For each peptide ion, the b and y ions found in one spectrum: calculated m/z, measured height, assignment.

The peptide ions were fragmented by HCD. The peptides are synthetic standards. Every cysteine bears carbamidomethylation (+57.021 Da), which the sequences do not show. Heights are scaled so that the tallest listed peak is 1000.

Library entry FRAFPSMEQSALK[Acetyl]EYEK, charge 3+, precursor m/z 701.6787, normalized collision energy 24
147.11,160 y1
276.16,120 y2
419.21,120 b7++
426.23,190 y6++
439.22,170 y3
461.75,120 y7++
483.73,480 b8++
505.26,150 y8++
522.28,360 b4
547.76,320 b9++
568.26,370 y4
569.29,120 y9++
591.27,380 b10++
626.79,140 b11++
683.33,140 b12++
706.37,440 b6
738.37,830 y5
768.39,40 b13++
791.38,110 y13++
832.91,50 b14++
837.41,630 b7
851.45,930 y6
914.44,40 b15++
922.49,700 y7
966.45,620 b8
978.96,40 b16++
1009.52,1000 y8
1094.51,170 b9
1137.58,250 y9
1181.54,40 b10
1252.58,160 b11
1266.62,100 y10
1365.66,40 b12

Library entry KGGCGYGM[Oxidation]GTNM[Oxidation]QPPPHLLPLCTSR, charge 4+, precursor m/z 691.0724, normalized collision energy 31
175.12,58 y1
186.12,35 b2
340.64,35 b7++
367.19,128 y6++
403.18,35 b4
414.16,35 b8++
423.73,23 y7++
460.20,47 b5
493.20,23 b10++
523.23,70 y4
548.80,116 y9++
550.22,35 b11++
597.33,140 y10++
623.26,128 b6
623.74,116 b12++
636.31,93 y5
645.85,512 y11++
680.28,198 b7
694.38,1000 y12++
733.37,744 y6
827.32,93 b8
831.93,81 y14++
846.45,244 y7
884.34,58 b9
888.95,70 y15++
959.53,140 y8
967.98,12 y17++
985.39,58 b10
1096.59,47 y9
1099.43,47 b11
1193.65,116 y10
1290.70,58 y11
1387.75,35 y12

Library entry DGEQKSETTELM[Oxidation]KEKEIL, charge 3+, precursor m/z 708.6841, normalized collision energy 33
132.10,857 y1
173.06,500 b2
245.19,667 y2
302.10,1000 b3
380.23,95 y6++
387.67,71 b7++
430.16,405 b4
438.19,119 b8++
453.75,119 y7++
488.71,48 b9++
502.32,238 y4
510.29,143 y8++
553.24,71 b10++
558.25,167 b5
574.82,48 y9++
631.37,143 y5
645.28,238 b6
740.38,71 y12++
759.46,381 y6
774.33,452 b7
783.90,190 y13++
811.86,167 b14++
875.37,286 b8
875.91,143 b15++
906.50,214 y7
940.43,357 b16++
976.42,119 b9
1019.58,95 y8
1105.46,262 b10

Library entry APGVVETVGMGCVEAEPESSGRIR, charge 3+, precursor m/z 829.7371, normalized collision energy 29
169.10,106 b2
175.12,74 y1
226.12,223 b3
288.20,21 y2
325.19,298 b4
338.20,21 y6++
424.26,106 b5
451.25,106 y8++
515.77,21 y9++
551.29,64 y10++
553.30,53 b6
654.35,32 b7
675.39,32 y6
745.36,21 y13++
753.41,32 b8
773.87,192 y14++
839.39,106 y15++
867.90,596 y16++
901.48,106 y8
917.43,266 y17++
967.96,458 y18++
1030.53,21 y9
1032.48,766 y19++
1082.01,1000 y20++
1101.56,43 y10
1131.55,85 y21++
1160.06,372 y22++
1208.58,21 y23++
1230.61,21 y11

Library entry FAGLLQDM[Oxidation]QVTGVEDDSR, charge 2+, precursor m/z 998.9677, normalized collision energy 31
175.12,130 y1
219.11,200 b2
262.15,660 y2
276.13,700 b3
377.18,280 y3
389.22,320 b4
492.20,210 y4
502.30,90 b5
621.25,430 y5
630.36,50 b6
720.32,100 y6
745.39,40 b7
748.32,30 y13++
777.34,540 y7
878.39,1000 y8
977.45,430 y9
1020.48,30 b9
1105.51,180 y10
1119.55,30 b10
1252.55,190 y11
1367.57,300 y12
1495.63,270 y13
1608.72,120 y14